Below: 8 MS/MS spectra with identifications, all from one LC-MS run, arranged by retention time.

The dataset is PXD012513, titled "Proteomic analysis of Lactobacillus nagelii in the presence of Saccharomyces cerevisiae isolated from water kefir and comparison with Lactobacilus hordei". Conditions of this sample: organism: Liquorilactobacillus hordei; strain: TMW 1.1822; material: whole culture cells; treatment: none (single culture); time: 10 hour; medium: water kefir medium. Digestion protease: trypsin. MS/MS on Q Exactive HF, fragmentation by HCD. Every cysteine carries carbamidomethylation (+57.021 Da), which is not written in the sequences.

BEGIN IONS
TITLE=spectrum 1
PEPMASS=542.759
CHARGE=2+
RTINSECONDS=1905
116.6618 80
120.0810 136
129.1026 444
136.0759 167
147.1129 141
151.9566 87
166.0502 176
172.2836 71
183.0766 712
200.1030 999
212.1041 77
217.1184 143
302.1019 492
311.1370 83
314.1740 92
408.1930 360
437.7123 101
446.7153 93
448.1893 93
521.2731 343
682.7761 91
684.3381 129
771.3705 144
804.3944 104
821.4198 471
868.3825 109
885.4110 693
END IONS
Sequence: AQNSYLNM(ox)K
Confidence: 99%
Precursor neutral mass: 1083.503 Da; Order taken from the database: A1-Q2, N7-M8
What each peak is: 147.1129 y1; 408.1930 y3; 521.2731 y4; 684.3381 y5; 771.3705 y6; 885.4110 y7; 200.1030 b2; 129.1026 y1-H2O; 821.4198 y7-CH4SO; 868.3825 y7-NH3; 183.0766 b2-NH3; 136.0759 immonium Y

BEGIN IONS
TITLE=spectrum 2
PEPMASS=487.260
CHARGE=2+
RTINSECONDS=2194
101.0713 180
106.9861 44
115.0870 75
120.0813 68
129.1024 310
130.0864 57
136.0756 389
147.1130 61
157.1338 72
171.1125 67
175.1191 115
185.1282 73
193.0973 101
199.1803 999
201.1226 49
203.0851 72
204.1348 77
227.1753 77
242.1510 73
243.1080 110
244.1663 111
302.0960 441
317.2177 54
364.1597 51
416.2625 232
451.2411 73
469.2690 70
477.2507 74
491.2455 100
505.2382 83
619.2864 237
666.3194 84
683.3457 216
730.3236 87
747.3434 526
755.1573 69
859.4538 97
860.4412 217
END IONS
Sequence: LIQNM(ox)NPK
Confidence: 99%
Precursor neutral mass: 972.505 Da; Order taken from the database: M5-N6
What each peak is: 147.1130 y1; 244.1663 y2; 505.2382 y4; 619.2864 y5; 747.3434 y6; 860.4412 y7; 227.1753 b2; 469.2690 b4; 129.1024 y1-H2O; 130.0864 y1-NH3; 683.3457 y6-CH4SO; 730.3236 y6-NH3; 199.1803 a2; 242.1510 int(IQ); 243.1080 int(QN); 101.0713 immonium Q

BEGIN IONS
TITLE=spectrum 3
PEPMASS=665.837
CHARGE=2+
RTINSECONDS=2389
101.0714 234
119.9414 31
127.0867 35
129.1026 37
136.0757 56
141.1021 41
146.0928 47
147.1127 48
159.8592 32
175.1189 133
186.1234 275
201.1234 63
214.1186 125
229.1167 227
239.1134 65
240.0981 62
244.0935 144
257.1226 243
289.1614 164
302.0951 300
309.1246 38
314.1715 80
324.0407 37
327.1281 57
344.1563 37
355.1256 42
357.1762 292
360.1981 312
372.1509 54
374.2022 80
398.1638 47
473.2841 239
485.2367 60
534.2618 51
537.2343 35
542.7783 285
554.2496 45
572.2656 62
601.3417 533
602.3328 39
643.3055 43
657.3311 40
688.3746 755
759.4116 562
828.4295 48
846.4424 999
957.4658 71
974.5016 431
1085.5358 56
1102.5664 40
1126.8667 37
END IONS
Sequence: LDQQSASGALANR
Confidence: 99%
Precursor neutral mass: 1329.659 Da; Order taken from the database: L1-D2, G8-A9
What each peak is: 175.1189 y1; 289.1614 y2; 360.1981 y3; 473.2841 y4; 601.3417 y6; 688.3746 y7; 759.4116 y8; 846.4424 y9; 974.5016 y10; 1102.5664 y11; 229.1167 b2; 357.1762 b3; 485.2367 b4; 572.2656 b5; 643.3055 b6; 828.4295 y9-H2O; 957.4658 y10-NH3; 1085.5358 y11-NH3; 542.7783 y11-H2O(2+); 201.1234 a2; 657.3311 p-NH3(2+); 244.0935 int(DQ); 257.1226 int(QQ); 344.1563 int(QQS); 372.1509 int(DQQ); 101.0714 immonium Q

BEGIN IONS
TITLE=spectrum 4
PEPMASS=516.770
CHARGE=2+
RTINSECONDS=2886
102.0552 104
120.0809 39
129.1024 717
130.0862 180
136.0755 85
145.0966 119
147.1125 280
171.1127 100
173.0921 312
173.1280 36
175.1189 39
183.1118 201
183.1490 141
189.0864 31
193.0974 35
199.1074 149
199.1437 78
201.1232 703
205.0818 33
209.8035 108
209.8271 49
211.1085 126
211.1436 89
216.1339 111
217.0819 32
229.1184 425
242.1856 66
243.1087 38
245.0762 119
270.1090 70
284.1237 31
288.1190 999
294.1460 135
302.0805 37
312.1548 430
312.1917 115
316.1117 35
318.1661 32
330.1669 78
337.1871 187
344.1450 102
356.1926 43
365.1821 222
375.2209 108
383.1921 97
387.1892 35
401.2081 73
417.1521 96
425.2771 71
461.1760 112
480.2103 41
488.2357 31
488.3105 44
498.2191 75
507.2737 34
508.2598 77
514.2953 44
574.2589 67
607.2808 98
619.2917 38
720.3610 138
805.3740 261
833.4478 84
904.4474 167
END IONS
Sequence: KVWDDIEK
Confidence: 90%
Precursor neutral mass: 1031.525 Da; Order taken from the database: D4-E7
What each peak is: 147.1125 y1; 619.2917 y5; 805.3740 y6; 904.4474 y7; 129.1024 y1-H2O; 130.0862 y1-NH3; 211.1436 b2-NH3; 508.2598 p-NH3(2+); 102.0552 immonium E

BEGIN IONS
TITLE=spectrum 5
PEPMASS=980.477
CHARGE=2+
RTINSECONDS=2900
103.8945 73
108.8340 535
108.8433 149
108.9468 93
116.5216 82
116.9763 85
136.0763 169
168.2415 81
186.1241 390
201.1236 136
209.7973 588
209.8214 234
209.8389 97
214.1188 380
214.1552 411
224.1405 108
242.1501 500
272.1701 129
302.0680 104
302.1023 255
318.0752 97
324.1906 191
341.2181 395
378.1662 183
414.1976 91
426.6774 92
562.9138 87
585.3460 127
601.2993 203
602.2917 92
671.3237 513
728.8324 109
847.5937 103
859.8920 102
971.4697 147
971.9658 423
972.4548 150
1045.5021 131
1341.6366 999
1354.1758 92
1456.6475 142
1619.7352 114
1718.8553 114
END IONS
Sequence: QIVYDPAQETDDANKPR
Confidence: 90%
Precursor neutral mass: 1958.939 Da; Order taken from the database: Q1-I2, P6-Q8, E9-D12, A13-K15, P16-R17
What each peak is: 272.1701 y2; 585.3460 y5; 1045.5021 y9; 1341.6366 y12; 671.3237 y12(2+); 1456.6475 y13; 728.8324 y13(2+); 1619.7352 y14; 859.8920 y15(2+); 242.1501 b2; 341.2181 b3; 224.1405 b2-H2O; 324.1906 b3-NH3; 601.2993 b5-H2O; 602.2917 b5-NH3; 214.1552 a2; 971.4697 p-H2O(2+); 971.9658 p-NH3(2+); 378.1662 int(VYD); 136.0763 immonium Y

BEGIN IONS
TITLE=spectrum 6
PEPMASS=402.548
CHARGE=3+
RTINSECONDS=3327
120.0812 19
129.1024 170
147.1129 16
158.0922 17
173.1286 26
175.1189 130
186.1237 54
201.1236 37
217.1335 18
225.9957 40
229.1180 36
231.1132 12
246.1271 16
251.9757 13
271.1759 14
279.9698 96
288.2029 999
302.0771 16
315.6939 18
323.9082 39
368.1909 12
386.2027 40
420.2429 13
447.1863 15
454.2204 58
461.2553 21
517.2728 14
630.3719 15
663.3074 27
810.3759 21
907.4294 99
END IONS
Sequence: IGKPFSDWQK
Confidence: 90%
Precursor neutral mass: 1204.622 Da; Order taken from the database: I1-K3, W8-Q9
What each peak is: 147.1129 y1; 461.2553 y3; 663.3074 y5; 810.3759 y6; 907.4294 y7; 454.2204 y7(2+); 630.3719 b6; 129.1024 y1-H2O; 120.0812 immonium F

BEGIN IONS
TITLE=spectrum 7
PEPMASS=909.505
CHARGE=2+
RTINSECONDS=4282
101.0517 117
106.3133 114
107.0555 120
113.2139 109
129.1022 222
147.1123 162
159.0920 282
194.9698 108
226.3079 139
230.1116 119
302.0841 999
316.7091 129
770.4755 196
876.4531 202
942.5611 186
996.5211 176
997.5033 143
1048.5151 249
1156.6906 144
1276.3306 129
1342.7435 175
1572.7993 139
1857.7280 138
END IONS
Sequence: KFEAGETITAPVTQVVK
Confidence: 90%
Precursor neutral mass: 1816.995 Da; Order taken from the database: K1-A4, G5-E6, T7-I8, T9-A10, P11-V15
What each peak is: 147.1123 y1; 770.4755 y7; 942.5611 y9; 1156.6906 y11; 1342.7435 y13; 876.4531 b8; 1048.5151 b10; 1572.7993 b15; 129.1022 y1-H2O

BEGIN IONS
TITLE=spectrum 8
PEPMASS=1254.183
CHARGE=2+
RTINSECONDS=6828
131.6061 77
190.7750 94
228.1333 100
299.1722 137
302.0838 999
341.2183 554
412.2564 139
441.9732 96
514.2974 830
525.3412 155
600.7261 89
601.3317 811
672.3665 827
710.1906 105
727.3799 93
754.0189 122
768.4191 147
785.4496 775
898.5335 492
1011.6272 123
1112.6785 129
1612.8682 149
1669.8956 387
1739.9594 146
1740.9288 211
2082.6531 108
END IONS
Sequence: LINLANEAGGNDNVTLLLASPLER
Confidence: 90%
Precursor neutral mass: 2506.351 Da; Order taken from the database: L1-N3, L4-A5, N6-E7, A8-V14, P21-R24
What each peak is: 514.2974 y4; 601.3317 y5; 672.3665 y6; 785.4496 y7; 898.5335 y8; 1011.6272 y9; 1112.6785 y10; 341.2183 b3; 525.3412 b5; 768.4191 b7; 228.1333 int(IN); 299.1722 int(NLA); 412.2564 int(INLA)